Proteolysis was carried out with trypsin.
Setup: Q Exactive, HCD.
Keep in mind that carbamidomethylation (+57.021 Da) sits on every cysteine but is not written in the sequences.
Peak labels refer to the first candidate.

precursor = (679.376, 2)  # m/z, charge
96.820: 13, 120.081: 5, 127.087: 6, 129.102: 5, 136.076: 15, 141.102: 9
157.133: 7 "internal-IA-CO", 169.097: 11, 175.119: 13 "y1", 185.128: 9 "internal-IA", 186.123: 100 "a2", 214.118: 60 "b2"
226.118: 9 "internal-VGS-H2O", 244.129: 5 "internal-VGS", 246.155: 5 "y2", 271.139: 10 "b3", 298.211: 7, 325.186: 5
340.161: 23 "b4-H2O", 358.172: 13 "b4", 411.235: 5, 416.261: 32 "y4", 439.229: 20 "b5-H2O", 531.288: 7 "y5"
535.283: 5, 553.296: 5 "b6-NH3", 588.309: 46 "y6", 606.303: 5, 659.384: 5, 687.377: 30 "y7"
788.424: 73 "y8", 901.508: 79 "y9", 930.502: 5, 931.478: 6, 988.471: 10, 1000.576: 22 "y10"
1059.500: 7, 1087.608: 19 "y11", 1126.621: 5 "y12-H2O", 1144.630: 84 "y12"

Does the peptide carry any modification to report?
No, there is none to report.

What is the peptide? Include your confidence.
NVGSVLTVGDGIAR
Match probability: 99%